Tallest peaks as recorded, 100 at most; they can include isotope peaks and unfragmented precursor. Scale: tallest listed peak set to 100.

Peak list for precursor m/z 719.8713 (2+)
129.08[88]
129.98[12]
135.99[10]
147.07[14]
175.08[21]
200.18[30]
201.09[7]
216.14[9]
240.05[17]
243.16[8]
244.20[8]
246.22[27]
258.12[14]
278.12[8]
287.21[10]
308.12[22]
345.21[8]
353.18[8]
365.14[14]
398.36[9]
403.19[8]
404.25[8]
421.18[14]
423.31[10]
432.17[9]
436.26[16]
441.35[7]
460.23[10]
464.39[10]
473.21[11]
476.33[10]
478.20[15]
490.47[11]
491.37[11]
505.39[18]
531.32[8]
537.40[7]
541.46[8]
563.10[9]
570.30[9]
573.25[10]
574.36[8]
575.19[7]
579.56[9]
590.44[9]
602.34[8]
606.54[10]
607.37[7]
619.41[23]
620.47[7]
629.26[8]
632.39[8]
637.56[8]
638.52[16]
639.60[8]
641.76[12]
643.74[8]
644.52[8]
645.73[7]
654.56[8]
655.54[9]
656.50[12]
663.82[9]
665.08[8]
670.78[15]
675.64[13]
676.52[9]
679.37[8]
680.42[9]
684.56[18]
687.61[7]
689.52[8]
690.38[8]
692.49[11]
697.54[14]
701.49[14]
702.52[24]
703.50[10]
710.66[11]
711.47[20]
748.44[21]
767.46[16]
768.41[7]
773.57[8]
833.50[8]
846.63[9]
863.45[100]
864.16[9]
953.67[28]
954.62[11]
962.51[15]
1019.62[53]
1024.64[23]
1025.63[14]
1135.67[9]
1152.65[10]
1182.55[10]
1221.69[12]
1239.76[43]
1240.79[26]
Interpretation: AKSQAWEFSGTVK 99%
Theoretical neutral mass: 1437.7252 Da
Mass error: +2.0 ppm
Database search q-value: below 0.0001
Protein match: Ribosomal protein RPL12 (RPL12, A0A125YT49)
Precursor neutral mass: 1437.728 Da
Order taken from the database: S9-T11
Labelled peaks:
129.08 → y1-H2O
147.07 → y1
200.18 → b2
246.22 → y2
287.21 → b3
398.36 → b4-NH3
491.37 → y5
638.52 → y6
639.60 → y6 M+1
654.56 → b6-H2O
684.56 → y12++
767.46 → y7
768.41 → y7 M+1
773.57 → a7
953.67 → y8
954.62 → y8 M+1
1024.64 → y9
1025.63 → y9 M+1
1135.67 → y10-NH3
1152.65 → y10
1221.69 → y11-H2O
1239.76 → y11
1240.79 → y11 M+1

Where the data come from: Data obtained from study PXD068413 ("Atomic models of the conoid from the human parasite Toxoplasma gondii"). Taxon: Toxoplasma gondii. Digested with trypsin. Instrument for these spectra: Orbitrap Eclipse. MS2 resolution: low (0.5 m/z tolerance).